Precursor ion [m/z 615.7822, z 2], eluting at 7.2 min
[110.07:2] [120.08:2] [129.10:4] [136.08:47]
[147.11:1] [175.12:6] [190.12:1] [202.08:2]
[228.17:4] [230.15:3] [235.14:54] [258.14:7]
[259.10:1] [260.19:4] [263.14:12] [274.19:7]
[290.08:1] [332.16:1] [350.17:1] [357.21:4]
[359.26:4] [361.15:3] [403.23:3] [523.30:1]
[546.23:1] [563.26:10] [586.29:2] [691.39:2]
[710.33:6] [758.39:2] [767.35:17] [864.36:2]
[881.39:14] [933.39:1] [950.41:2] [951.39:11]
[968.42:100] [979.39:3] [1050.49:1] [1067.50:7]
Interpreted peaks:
968.42 y8
235.14 a2
136.08 imm(Y)
767.35 y6
881.39 y7
263.14 b2
951.39 y8-NH3
563.26 y4
1067.50 y9
274.19 y2
175.12 y1
710.33 y5
403.23 y3
864.36 y7-NH3
202.08 internal SN
120.08 imm(F)
950.41 y8-H2O
259.10 internal SNG
332.16 b3-H2O
350.17 b3
290.08 internal C[Carbamidomethyl]E
546.23 y4-NH3
Leading candidate: YVSNGFC[Carbamidomethyl]EVR
ID confidence: near certain, 99%
Modifications: carbamidomethylation on C7; Formula: C53H79N15O17S; Bonds covered: 9 of 9; Neutral mass: 1229.550 Da; Order taken from the database: none

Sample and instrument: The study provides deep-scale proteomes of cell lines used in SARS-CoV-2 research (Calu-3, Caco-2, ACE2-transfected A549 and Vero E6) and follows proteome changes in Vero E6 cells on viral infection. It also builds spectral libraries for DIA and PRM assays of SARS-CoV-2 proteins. The sample was digested using trypsin. MS instrument: Orbitrap Fusion Lumos.